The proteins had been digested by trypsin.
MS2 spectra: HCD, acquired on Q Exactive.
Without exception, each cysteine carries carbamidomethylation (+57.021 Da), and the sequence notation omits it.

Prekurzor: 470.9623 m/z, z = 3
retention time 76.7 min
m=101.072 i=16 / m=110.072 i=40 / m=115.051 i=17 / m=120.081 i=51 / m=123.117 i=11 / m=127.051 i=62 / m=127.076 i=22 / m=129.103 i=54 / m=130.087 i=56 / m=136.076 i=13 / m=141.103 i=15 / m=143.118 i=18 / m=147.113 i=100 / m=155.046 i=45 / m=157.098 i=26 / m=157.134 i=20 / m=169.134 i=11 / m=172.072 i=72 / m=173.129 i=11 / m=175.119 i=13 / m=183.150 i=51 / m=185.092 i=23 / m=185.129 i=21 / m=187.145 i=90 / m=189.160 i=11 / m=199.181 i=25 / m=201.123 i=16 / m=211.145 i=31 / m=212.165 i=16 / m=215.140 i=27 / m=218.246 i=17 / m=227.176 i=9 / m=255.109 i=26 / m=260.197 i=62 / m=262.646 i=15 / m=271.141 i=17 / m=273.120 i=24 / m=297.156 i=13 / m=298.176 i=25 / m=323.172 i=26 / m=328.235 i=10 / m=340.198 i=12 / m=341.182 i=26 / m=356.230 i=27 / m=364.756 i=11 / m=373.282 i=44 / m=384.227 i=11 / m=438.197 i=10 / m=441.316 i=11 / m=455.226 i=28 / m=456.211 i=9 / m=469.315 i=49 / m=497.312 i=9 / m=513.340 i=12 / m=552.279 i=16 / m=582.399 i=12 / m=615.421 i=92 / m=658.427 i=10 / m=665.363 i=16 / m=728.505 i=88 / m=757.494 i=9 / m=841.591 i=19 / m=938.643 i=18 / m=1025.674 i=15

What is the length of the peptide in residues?
Its length is 12 residues.

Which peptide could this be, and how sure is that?
GNTISPIIK(gg)LLK
Estimated probability: 0.99
Also possible: none

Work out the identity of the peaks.
129.103 (y1-18); 130.087 (y1-17); 147.113 (y1); 155.046 (b2-17); 157.098 (int(SP-28)); 172.072 (b2); 173.129 (int(IS-28)); 183.150 (int(PI-28)); 185.092 (int(SP)); 187.145 (y3(2+)); 199.181 (int(II-28)); 201.123 (int(IS)); 211.145 (int(PI)); 215.140 (int(TI)); 227.176 (int(II)); 255.109 (b3-18); 260.197 (y2); 273.120 (b3); 298.176 (int(ISP)); 328.235 (int(IK(gg)-28)); 356.230 (int(IK(gg))); 364.756 (y5(2+)); 373.282 (y3); 455.226 (b5-18); 456.211 (b5-17); 469.315 (int(IIK(gg))); 513.340 (y8(2+)); 552.279 (b6-18); 582.399 (int(IIK(gg)L)); 615.421 (y4); 665.363 (b7-18); 728.505 (y5); 841.591 (y6); 938.643 (y7); 1025.674 (y8)

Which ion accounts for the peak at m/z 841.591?
The peak at m/z 841.591 is y6: the last 6 residues (IIKLLK), charge 1+.